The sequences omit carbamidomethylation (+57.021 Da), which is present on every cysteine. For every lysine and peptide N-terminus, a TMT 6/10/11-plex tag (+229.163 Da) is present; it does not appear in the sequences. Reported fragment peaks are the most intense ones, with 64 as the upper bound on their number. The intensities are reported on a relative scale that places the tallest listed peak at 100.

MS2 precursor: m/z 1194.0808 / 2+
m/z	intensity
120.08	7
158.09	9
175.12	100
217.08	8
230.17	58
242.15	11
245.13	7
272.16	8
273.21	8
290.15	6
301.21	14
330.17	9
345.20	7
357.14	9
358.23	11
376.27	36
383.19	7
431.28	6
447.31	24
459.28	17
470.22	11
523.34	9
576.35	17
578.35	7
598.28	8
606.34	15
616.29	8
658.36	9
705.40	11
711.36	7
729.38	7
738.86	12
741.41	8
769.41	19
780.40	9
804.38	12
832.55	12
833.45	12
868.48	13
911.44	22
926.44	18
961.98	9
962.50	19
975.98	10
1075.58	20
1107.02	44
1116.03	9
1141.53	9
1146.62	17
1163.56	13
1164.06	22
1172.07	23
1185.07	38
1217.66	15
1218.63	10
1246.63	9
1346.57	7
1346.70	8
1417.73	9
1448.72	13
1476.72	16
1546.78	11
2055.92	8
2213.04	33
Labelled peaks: 175.12 -> y1 +R, 290.15 -> y2 +D, 780.40 -> y6, 911.44 -> y7 +M, 1141.53 -> y9 +TE, 301.21 -> b1 +A, 358.23 -> b2 +G, 459.28 -> b3 +T, 606.34 -> b4 +F, 769.41 -> b5 +Y, 868.48 -> b6 +V, 1246.63 -> b10, 1476.72 -> b12 +TE, 2213.04 -> b18, 158.09 -> y1-17, 273.21 -> a1, 431.28 -> a3, 578.35 -> a4, 741.41 -> a5, 1218.63 -> a10, 1448.72 -> a12, 1185.07 -> precursor-18^2+, 120.08 -> imm. F, 230.17 -> tag ion
First choice: AGTFYVLGGETEMPFVFDR, carrying a sodium ion in place of a proton (+21.982 Da) at an undetermined site
Reliability: 0.90
Alternative assignments: none
Source protein: Hemocyanin type 1 (A0A7R6RYX0) | Protein positions: 1601-1619 | Precursor neutral mass: 2386.147 Da

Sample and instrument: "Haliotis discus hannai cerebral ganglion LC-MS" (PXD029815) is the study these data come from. Sample from Haliotis discus hannai. The sample: run type: fraction series; material: cerebral ganglion; time of day: 00:00 (group D) and 12:00 (group L) mixed in TMT set. Proteolytic enzyme: trypsin. Fragmentation was carried out by HCD, with LTQ FT as the instrument.